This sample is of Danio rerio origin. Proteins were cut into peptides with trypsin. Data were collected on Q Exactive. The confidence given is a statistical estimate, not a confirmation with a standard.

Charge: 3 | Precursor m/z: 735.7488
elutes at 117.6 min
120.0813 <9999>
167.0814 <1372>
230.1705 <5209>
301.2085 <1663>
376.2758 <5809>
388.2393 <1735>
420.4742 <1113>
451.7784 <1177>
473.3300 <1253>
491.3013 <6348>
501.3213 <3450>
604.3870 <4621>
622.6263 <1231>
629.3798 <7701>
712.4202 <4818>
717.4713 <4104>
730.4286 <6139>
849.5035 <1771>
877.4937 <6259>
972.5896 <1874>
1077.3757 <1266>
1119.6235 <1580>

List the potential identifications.
[TMT6plex]-ASLQTFLENPSALLDK[TMT6plex] (0.99)

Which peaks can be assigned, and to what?
| m/z | ion |
|---|---|
| 120.0813 | immonium F |
| 230.1705 | intact tag |
| 301.2085 | b1 |
| 376.2758 | y1 |
| 388.2393 | b2 |
| 473.3300 | a3 |
| 491.3013 | y2 |
| 501.3213 | b3 |
| 604.3870 | y3 |
| 629.3798 | b4 |
| 712.4202 | b5-H2O |
| 717.4713 | y4 |
| 730.4286 | b5 |
| 849.5035 | a6 |
| 877.4937 | b6 |
| 972.5896 | y7 |
| 1119.6235 | b8 |

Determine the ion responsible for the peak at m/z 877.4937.
At m/z 877.4937: b6, corresponding to the first 6 residues (ASLQTF), charge 1+.

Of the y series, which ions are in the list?
y1, y2, y3, y4 and y7.

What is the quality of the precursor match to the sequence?
The computed m/z is 735.7559; the error is therefore -9.6 ppm.